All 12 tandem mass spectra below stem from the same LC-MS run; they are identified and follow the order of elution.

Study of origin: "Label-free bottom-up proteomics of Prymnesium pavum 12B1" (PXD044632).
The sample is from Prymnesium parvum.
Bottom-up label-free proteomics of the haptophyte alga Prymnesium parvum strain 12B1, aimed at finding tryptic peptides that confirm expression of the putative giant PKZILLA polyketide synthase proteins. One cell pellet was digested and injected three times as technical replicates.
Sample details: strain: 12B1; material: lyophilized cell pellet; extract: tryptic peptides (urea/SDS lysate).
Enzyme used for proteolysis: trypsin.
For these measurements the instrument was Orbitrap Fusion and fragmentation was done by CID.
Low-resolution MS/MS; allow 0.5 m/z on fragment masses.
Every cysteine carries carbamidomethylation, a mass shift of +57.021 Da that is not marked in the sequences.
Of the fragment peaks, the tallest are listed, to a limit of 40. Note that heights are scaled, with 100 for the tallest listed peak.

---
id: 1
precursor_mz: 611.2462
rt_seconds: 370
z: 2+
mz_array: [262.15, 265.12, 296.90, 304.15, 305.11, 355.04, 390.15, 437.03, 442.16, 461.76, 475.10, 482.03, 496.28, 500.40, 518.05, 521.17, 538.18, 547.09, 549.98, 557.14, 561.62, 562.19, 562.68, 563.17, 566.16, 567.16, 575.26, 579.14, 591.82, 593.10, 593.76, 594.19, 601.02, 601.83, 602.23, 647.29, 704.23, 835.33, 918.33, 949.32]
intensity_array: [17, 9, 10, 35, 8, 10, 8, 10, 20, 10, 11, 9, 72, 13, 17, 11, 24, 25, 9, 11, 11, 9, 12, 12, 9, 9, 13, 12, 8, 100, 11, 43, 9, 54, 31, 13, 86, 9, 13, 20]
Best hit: AGSGGGMGGGNDER
Match confidence: probable
Alternative assignments: none close
Elemental formula: C44H72N18O21S
Protein: AAA+ ATPase domain-containing protein (AB1Y20_006266, A0AB34J1D8)
What each peak is:
704.23  y7
601.83  precursor-H2O²⁺
304.15  y2
949.32  y10
518.05  b7
647.29  y6
918.33  b12
575.26  b8
557.14  b8-H2O
835.33  y8

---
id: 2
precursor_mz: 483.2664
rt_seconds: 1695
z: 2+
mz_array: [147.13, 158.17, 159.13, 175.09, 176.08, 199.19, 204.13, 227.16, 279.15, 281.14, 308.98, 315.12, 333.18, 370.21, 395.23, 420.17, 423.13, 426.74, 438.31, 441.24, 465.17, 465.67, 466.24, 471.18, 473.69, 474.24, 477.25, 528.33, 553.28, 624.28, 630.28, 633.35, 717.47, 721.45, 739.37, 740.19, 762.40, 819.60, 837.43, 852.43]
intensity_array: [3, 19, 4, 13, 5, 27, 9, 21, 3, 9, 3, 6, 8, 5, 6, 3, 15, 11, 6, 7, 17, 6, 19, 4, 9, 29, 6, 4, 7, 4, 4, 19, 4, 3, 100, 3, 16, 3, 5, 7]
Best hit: LLGEDYKK
Match confidence: secure
Alternative assignments: none close
Elemental formula: C44H72N10O14
Protein: Uncharacterized protein (AB1Y20_020005, A0AB34JSF3)
What each peak is:
739.37  y6
474.24  precursor-H2O²⁺
199.19  a2
227.16  b2
426.74  y7²⁺
553.28  y4
852.43  y7
395.23  b4-H2O
438.31  y3
370.21  y6²⁺
528.33  b5
740.19  y6+i
147.13  y1
420.17  y3-H2O
721.45  y6-H2O

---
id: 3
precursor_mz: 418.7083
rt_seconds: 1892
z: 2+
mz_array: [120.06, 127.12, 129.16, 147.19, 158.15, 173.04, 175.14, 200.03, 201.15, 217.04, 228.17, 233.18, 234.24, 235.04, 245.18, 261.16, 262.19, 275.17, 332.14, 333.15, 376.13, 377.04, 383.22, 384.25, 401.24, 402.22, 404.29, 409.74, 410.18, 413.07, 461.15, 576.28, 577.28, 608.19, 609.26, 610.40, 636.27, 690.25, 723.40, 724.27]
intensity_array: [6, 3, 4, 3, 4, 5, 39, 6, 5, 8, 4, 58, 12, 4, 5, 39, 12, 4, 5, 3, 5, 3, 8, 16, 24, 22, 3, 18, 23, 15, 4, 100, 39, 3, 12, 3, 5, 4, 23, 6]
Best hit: LFDQADK
Match confidence: secure
Alternative assignments: none close
Elemental formula: C37H57N9O13
Protein: PCI domain-containing protein (AB1Y20_001067, A0AB34K766)
What each peak is:
576.28  y5
233.18  a2
261.16  b2
577.28  y5+i
723.40  y6
409.74  precursor-H2O²⁺
262.19  y2
120.06  Imm-F
724.27  y6+i
376.13  b3
245.18  y2-NH3
461.15  y4
690.25  b6
129.16  y1-H2O
333.15  y3
147.19  y1

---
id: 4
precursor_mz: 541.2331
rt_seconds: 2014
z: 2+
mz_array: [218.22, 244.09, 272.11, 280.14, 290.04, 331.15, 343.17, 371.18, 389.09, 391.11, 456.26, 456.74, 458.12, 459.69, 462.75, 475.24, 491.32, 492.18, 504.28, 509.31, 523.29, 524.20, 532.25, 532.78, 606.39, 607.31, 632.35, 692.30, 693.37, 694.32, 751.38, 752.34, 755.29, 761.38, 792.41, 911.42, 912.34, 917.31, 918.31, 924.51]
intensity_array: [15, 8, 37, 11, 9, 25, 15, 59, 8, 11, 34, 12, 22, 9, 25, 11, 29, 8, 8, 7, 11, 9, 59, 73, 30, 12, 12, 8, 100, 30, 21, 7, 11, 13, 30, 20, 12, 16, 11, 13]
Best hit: ECVSDCIAK
Match confidence: secure
Alternative assignments: none close
Elemental formula: C42H72N12O17S2
Protein: cellulose 1,4-beta-cellobiosidase (non-reducing end) (AB1Y20_001061, A0AB34K770)
What each peak is:
693.37  y6
532.25  precursor-H2O²⁺
371.18  b3-H2O
272.11  b2-H2O
792.41  y7
694.32  y6+i
606.39  y5
491.32  y4
331.15  y3
458.12  b4-H2O
751.38  b6
917.31  b8-H2O
218.22  y2
607.31  y5+i
918.31  b8-H2O+i
290.04  b2
492.18  y4+i
389.09  b3
752.34  b6+i

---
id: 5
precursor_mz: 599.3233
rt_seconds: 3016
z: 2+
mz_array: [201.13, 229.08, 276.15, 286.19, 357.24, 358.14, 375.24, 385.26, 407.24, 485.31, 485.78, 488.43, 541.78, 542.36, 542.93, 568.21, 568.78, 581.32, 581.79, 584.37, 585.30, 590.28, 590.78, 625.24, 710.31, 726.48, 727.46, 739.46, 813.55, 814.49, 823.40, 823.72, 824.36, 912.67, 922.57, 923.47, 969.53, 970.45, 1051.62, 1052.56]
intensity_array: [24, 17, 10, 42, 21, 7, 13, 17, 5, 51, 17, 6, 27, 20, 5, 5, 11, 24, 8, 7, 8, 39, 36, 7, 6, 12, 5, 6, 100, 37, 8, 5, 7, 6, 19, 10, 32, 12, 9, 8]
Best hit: DLGVSTHIVEK
Match confidence: secure
Alternative assignments: none close
Elemental formula: C52H88N14O18
Protein: RGS domain-containing protein (AB1Y20_011006, A0AB34ILD9)
What each peak is:
813.55  y7
485.31  y9²⁺
286.19  b3
590.28  precursor-H2O²⁺
814.49  y7+i
969.53  y9
541.78  y10²⁺
201.13  a2
357.24  a4 or y3-H2O
922.57  b9
229.08  b2
385.26  b4
375.24  y3
970.45  y9+i
726.48  y6
923.47  b9+i
276.15  y2
1051.62  b10
823.40  b8
912.67  y8
488.43  y4
710.31  b7
727.46  y6+i
407.24  y7²⁺

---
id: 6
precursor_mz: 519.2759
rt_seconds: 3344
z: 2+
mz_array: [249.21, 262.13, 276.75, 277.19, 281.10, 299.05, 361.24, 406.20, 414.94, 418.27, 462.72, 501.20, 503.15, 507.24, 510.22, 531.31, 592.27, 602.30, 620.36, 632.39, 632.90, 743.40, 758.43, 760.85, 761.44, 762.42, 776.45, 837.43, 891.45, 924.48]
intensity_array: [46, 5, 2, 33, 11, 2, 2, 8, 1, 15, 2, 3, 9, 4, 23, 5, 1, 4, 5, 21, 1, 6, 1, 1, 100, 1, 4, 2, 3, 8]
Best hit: LYETLGVDK
Match confidence: secure
Alternative assignments: none close
Elemental formula: C47H76N10O16
Protein: J domain-containing protein (AB1Y20_005805, A0AB34J317)
What each peak is:
761.44  y7
249.21  a2
277.19  b2
510.22  precursor-H2O²⁺
632.39  y6
418.27  y4
924.48  y8
406.20  b3
743.40  y7-H2O
620.36  b5
262.13  y2
531.31  y5
507.24  b4
602.30  b5-H2O
776.45  b7
891.45  b8
361.24  y3
762.42  y7+i
758.43  b7-H2O

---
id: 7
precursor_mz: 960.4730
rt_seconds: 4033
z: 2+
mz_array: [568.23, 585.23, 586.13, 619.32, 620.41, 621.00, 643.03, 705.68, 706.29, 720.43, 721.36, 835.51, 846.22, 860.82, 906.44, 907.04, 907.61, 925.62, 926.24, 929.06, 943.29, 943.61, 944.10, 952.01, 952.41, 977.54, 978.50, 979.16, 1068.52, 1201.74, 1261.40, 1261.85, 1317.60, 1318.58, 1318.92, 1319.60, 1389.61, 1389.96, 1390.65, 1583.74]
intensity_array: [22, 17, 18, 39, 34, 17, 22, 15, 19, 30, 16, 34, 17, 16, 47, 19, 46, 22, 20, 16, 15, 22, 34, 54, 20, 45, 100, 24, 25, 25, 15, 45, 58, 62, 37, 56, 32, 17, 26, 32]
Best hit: AGTSNTAGPSVAADTPIAYR
Match confidence: probable
Alternative assignments: none close
Elemental formula: C81H130N24O30
Protein: FACT complex subunit (AB1Y20_009890, A0AB34K595)
What each peak is:
1317.60  y13
906.44  y8
977.54  y9
619.32  y5
835.51  y7
720.43  y6
1068.52  b13-NH3
943.61  b11
586.13  b7-NH3
585.23  b7-H2O
846.22  y17²⁺
721.36  y6+i

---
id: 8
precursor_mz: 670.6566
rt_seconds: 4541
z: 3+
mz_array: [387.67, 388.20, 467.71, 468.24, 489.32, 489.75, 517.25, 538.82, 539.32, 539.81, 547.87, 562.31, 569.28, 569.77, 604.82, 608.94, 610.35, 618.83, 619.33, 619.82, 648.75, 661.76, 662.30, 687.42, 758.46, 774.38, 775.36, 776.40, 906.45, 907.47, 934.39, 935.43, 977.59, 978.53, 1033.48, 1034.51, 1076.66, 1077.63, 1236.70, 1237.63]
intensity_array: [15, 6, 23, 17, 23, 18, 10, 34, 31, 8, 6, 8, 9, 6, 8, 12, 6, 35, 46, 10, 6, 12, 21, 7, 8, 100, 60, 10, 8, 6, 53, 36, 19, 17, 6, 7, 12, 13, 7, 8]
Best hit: FHPNSPILAVCPDGCVAR
Match confidence: probable
Alternative assignments: none close
Elemental formula: C87H136N26O25S2
Protein: Pyruvate kinase (AB1Y20_000413, A0AB34K904)
What each peak is:
774.38  y7
775.36  y7+i
934.39  y8
935.43  y8+i
618.83  b11²⁺
538.82  b10²⁺
467.71  y8²⁺
489.32  b9²⁺
662.30  b6-H2O
977.59  b9
387.67  y7²⁺
1076.66  b10
517.25  y9²⁺
562.31  y5
906.45  b8
1236.70  b11
1033.48  y9

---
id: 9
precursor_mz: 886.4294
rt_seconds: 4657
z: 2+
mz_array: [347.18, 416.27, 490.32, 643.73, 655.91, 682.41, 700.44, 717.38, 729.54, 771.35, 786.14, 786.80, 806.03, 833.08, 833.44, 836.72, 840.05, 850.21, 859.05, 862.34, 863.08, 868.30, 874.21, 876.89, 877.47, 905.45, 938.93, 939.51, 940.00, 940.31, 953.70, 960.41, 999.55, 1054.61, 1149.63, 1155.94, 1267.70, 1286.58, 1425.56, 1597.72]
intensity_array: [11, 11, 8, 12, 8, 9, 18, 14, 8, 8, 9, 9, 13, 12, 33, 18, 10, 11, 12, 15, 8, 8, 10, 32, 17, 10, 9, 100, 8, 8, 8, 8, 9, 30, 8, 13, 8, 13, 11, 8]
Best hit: FPDGEATDPANAGLAVAR
Match confidence: probable
Alternative assignments: none close
Elemental formula: C76H118N22O27
Protein: Plant heme peroxidase family profile domain-containing protein (AB1Y20_023404, A0AB34JD47)
What each peak is:
939.51  y10
833.44  b8
1054.61  y11
700.44  b7-H2O
877.47  precursor-H2O²⁺
1155.94  y12
416.27  y4
771.35  y8
1597.72  b17

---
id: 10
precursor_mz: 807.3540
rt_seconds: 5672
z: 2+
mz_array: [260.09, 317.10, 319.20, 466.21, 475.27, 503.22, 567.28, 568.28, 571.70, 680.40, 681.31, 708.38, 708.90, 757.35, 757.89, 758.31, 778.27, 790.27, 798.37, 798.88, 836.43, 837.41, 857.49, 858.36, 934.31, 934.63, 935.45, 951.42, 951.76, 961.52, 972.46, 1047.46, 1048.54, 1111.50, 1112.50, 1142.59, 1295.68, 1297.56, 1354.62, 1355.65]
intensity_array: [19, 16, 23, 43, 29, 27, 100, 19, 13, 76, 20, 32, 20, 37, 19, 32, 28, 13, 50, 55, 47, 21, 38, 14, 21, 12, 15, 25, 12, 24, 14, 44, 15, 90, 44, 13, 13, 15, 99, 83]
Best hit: VCGWCDGVITFGDK
Match confidence: secure
Alternative assignments: none close
Elemental formula: C70H104N18O22S2
Protein: Uncharacterized protein (AB1Y20_002485, A0AB34JAR8)
What each peak is:
567.28  y5
1354.62  y12
1111.50  y10
1355.65  y12+i
680.40  y6
798.37  precursor-H2O²⁺
836.43  y8
1112.50  y10+i
1047.46  b9
466.21  y4
475.27  a4
778.27  b6
503.22  b4
951.42  y9
319.20  y3
837.41  y8+i
934.31  b8
681.31  y6+i
260.09  b2
568.28  y5+i
757.89  y13²⁺
317.10  b3
1048.54  b9+i
1297.56  y11
1295.68  b11

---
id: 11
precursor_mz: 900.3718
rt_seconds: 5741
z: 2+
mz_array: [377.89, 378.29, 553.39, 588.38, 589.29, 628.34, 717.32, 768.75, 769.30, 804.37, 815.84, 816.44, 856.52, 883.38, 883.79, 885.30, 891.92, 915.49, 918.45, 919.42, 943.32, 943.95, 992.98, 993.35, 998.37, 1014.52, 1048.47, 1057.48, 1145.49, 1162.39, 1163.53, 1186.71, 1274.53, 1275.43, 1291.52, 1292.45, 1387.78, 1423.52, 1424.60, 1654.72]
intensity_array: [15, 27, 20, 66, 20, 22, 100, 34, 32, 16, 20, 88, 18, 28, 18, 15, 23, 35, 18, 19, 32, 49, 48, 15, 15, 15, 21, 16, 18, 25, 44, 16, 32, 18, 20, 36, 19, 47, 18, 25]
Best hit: TYLMEDEDSYQMFK
Match confidence: probable
Alternative assignments: none close
Elemental formula: C79H114N16O28S2
Protein: cellulose 1,4-beta-cellobiosidase (non-reducing end) (AB1Y20_002303, A0AB34JAQ8)
What each peak is:
768.75  y12²⁺
1274.53  y10-NH3
378.29  b3
1162.39  y9
1291.52  y10
553.39  y4
1145.49  y9-NH3
918.45  y7
1275.43  y10-NH3+i

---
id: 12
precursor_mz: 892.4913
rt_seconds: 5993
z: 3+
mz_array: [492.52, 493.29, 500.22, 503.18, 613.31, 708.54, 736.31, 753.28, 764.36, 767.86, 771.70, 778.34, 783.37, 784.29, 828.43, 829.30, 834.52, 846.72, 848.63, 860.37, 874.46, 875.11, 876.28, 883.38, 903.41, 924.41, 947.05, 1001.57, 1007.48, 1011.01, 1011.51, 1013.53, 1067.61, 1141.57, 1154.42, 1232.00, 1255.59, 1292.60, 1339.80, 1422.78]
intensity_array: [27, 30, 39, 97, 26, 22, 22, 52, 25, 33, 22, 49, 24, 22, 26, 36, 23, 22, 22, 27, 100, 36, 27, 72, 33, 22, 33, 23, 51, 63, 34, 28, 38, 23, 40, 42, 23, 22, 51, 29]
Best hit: IVDDVLGASDRPNGQLTPQILVLNK
Match confidence: probable
Alternative assignments: none close
Elemental formula: C117H199N33O38
Protein: Hflx-type G domain-containing protein (AB1Y20_019131, A0AB34JRJ9)
What each peak is:
1011.01  y19²⁺
1232.00  y23²⁺
1067.61  y20²⁺
767.86  y14²⁺
947.05  y17²⁺
903.41  y16²⁺
783.37  b8
1141.57  b11
924.41  y8